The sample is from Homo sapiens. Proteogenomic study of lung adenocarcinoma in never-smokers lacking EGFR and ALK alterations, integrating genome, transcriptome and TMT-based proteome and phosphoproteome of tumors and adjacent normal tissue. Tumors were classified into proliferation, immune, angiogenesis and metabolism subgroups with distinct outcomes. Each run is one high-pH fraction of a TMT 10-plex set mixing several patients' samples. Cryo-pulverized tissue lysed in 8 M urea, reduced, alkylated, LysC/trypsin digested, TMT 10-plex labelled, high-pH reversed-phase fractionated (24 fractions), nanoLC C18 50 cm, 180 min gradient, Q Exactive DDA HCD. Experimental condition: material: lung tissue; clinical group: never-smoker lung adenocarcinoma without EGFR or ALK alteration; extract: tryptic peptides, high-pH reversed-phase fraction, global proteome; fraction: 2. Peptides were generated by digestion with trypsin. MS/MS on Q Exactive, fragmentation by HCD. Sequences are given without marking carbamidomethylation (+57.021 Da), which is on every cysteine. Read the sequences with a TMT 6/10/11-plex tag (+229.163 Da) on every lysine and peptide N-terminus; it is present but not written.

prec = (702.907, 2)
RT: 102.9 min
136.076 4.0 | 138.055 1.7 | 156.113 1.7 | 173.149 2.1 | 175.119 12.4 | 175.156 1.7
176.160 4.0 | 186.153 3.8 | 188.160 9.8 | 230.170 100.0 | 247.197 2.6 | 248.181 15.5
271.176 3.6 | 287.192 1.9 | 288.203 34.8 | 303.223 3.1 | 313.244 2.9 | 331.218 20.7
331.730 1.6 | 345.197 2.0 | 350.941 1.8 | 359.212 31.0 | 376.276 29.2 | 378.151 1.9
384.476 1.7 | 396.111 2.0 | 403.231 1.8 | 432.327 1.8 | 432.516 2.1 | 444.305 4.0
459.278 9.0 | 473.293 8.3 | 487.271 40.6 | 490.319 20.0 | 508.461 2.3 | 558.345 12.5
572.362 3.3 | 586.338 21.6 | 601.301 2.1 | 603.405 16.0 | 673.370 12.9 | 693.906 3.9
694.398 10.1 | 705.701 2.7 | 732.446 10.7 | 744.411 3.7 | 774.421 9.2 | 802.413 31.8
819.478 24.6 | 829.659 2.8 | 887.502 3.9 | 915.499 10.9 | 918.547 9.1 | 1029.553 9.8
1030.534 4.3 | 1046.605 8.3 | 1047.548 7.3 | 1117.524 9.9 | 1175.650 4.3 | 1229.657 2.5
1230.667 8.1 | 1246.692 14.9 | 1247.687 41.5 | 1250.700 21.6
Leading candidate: EQVSELNK (high)
Modified residues: only the fixed ones
Formula: C55[13C]8H107N13[15N]2O20
Explained peaks:
376.276: y1
490.319: y2
603.405: y3
732.446: y4
819.478: y5
918.547: y6
1046.605: y7
359.212: b1
487.271: b2
586.338: b3
673.370: b4
802.413: b5
915.499: b6
473.293: y2-NH3
331.218: a1
459.278: a2
558.345: a3
774.421: a5
887.502: a6
693.906: p-H2O 2+
694.398: p-NH3 2+
230.170: cleaved tag